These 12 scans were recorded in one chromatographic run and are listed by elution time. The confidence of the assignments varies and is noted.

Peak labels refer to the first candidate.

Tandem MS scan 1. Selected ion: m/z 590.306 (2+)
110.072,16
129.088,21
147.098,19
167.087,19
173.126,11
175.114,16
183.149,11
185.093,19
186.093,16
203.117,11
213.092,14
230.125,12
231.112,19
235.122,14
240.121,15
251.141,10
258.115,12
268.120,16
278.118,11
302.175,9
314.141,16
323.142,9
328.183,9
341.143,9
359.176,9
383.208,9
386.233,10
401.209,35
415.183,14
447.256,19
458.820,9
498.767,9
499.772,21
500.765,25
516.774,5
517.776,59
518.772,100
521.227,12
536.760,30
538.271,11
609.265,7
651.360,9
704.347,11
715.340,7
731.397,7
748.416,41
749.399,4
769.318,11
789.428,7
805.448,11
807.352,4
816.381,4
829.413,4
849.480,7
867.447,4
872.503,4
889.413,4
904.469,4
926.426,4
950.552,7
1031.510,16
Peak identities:
447.256: y4
704.347: y6
904.469: y8
359.176: b3-H2O
715.340: b6-H2O
816.381: b7-H2O
Possible identities:
1. QFTVEQTQAK, 0.50

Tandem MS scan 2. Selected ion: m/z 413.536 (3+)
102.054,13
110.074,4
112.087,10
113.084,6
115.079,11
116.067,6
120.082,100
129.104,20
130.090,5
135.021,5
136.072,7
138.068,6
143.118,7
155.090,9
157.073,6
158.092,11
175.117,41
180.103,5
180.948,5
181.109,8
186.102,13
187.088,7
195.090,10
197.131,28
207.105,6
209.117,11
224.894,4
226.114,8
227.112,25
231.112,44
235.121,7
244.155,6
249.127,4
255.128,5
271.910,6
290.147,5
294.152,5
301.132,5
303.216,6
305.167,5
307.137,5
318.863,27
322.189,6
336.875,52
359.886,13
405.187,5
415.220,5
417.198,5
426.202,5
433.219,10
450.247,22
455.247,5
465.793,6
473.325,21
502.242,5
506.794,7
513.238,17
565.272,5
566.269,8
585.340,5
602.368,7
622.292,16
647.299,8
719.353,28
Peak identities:
175.117: y1
322.189: y2
450.247: y3
565.272: y4
622.292: y5
719.353: y6
158.092: y1-NH3
433.219: y3-NH3
502.242: b4-H2O
102.054: a1
249.127: a2
112.087: imm R-NH3
120.082: imm F
Possible identities:
1. EFSRPGDQFR, 0.98
Bonds covered: 6 of 9 | Stretches of unproven order: E1-R4

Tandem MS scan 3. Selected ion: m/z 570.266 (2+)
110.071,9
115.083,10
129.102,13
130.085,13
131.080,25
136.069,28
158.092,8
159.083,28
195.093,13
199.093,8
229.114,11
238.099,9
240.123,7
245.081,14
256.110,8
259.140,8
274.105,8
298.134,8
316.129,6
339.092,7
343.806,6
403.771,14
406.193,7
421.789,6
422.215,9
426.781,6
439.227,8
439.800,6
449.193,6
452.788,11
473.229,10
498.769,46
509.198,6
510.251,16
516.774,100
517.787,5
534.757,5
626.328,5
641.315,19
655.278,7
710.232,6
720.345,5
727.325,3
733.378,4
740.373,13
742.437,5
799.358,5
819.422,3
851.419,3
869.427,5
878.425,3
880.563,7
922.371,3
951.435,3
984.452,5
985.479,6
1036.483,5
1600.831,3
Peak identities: none made
Possible identities: no peptide assigned

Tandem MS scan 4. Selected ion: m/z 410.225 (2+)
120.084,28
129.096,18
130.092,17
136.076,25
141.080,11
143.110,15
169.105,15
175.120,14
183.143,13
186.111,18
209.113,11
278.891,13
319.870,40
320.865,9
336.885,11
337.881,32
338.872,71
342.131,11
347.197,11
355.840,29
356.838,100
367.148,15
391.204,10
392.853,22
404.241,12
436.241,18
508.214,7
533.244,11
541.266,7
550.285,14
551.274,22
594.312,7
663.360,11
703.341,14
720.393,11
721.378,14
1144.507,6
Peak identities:
175.120: y1
663.360: y6
720.393: y7
533.244: y5-NH3
703.341: y7-NH3
Possible identities:
1. VGINGFGR, 0.70

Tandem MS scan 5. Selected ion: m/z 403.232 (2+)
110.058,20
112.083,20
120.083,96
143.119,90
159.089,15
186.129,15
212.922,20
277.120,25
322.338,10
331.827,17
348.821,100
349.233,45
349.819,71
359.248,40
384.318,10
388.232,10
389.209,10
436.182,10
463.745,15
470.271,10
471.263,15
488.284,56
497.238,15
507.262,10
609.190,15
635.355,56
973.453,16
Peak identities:
488.284: y4
635.355: y5
470.271: y4-H2O
471.263: y4-NH3
143.119: a2
120.083: imm F
Possible identities:
1. GIFEAIR, 0.60

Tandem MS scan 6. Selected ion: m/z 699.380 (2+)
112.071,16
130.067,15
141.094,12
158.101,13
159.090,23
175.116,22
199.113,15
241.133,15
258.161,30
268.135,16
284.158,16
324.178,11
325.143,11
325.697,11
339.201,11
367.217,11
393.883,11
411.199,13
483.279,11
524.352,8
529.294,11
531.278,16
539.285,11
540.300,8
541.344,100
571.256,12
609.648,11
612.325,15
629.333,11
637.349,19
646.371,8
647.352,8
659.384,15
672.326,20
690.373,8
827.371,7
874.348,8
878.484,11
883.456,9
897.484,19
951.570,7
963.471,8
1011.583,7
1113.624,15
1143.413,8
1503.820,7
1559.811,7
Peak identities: none made
Possible identities: unknown

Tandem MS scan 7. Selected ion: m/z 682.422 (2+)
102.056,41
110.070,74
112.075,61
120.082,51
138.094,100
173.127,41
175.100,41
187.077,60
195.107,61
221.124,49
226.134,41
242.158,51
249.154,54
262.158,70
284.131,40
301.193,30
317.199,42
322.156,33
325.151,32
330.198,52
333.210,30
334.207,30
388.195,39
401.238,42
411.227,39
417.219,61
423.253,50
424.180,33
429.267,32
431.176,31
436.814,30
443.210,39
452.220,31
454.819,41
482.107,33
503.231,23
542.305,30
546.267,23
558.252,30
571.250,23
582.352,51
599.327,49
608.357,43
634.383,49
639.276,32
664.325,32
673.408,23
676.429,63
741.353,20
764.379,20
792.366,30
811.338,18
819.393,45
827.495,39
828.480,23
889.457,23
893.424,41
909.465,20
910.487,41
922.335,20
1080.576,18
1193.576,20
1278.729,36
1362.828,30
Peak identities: none made
Possible identities: unidentified

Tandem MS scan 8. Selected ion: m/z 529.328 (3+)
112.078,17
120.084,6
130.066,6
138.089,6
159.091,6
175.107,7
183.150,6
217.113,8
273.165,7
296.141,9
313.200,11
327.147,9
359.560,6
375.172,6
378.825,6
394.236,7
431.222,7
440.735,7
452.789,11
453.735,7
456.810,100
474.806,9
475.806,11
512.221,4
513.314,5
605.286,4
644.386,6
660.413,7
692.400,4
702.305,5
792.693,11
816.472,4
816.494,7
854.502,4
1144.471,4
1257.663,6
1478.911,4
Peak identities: none made
Possible identities: no reliable match

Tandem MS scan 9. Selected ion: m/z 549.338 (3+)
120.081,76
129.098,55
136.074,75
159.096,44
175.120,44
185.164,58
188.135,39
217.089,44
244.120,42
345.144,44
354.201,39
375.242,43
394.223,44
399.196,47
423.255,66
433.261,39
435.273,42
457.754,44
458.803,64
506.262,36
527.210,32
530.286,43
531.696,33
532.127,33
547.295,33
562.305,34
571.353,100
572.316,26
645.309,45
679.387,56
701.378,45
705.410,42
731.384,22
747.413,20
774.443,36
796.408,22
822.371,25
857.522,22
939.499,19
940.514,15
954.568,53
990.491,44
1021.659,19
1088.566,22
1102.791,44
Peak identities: none made
Possible identities: unassigned

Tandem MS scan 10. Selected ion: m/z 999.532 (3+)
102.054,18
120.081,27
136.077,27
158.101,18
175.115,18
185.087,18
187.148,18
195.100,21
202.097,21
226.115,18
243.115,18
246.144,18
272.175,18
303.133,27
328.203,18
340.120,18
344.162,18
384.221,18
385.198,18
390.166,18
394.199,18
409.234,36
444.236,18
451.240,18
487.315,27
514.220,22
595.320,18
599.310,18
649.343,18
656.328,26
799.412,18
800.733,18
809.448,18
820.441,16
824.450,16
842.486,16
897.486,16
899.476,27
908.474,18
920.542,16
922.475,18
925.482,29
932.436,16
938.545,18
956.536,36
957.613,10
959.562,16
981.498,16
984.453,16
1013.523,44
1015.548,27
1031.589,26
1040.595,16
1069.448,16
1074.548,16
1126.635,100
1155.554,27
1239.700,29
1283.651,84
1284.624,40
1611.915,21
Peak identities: none made
Possible identities: unidentified

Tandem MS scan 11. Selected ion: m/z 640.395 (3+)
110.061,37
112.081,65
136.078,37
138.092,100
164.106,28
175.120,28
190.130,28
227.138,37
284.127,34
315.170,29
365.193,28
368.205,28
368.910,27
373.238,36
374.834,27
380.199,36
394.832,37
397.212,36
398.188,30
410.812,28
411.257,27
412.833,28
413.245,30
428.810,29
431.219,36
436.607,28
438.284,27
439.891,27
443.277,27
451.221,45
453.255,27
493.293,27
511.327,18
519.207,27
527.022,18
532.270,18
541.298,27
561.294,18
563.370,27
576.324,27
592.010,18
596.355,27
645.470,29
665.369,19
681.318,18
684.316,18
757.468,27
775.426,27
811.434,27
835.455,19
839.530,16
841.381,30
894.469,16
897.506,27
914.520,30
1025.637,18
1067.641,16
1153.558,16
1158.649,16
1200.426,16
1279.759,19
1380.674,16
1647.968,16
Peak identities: none made
Possible identities: no confident match

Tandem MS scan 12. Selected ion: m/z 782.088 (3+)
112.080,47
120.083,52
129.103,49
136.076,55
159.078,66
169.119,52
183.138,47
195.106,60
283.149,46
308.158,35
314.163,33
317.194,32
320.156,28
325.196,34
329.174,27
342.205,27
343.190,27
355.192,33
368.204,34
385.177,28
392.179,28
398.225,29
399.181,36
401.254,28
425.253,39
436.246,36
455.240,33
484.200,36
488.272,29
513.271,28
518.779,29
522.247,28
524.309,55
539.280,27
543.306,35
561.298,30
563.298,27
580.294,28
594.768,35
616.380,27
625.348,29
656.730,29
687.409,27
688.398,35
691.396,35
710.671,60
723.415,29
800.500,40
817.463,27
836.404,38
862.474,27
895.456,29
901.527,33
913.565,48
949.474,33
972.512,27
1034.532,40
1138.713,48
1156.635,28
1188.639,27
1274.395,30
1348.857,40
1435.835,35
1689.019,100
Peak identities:
616.380: y6
687.409: y7
800.500: y8
913.565: y9
1138.713: y11
1348.857: y13
1689.019: y16
159.078: a2
Possible identities:
1. DAAPDADPSRPIPQLLASGLLAR, 0.65

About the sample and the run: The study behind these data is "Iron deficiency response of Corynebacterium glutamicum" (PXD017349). Sample from Corynebacterium glutamicum ATCC 13032. The study examines how the soil bacterium Corynebacterium glutamicum adjusts its proteome to iron limitation during growth in glucose minimal medium. Wild-type cells were grown with regular (36 µM) or low (1 µM) iron in biological triplicates, with technical replicates, and harvested in late exponential phase. They were analysed by shotgun nanoLC-MS/MS and SWATH-MS quantification. The digest was prepared with trypsin. Acquisition instrument: TripleTOF 6600.